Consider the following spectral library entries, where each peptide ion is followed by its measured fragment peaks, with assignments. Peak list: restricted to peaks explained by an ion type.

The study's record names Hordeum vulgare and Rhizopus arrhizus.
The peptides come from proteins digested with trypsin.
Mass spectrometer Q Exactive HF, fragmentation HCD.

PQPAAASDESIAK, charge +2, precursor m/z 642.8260
101.071 7 imm. Q
129.102 9 y1-H2O
141.102 13 PA-CO internal
169.097 12 PA internal
198.124 41 a2
218.148 6 y2
226.118 100 b2
240.134 8 PAA internal
547.309 9 y5
749.364 12 y7
820.403 13 y8
891.432 14 y9
962.461 12 y10
1059.530 86 y11
Match confidence: 99%

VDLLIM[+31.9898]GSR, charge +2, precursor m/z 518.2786
72.081 53 imm. V
86.097 100 imm. L/I
112.087 2 imm. R-NH3
158.092 3 y1-NH3
175.119 9 y1
187.107 8 a2
215.103 16 b2
277.119 3 IM[+31.9898] internal
302.144 3 y3-NH3
319.172 4 y3
328.186 8 b3
465.174 3 y4-NH3
482.203 13 y4
595.286 31 y5
708.370 17 y6
821.448 8 y7
936.478 5 y8
Match confidence: 90%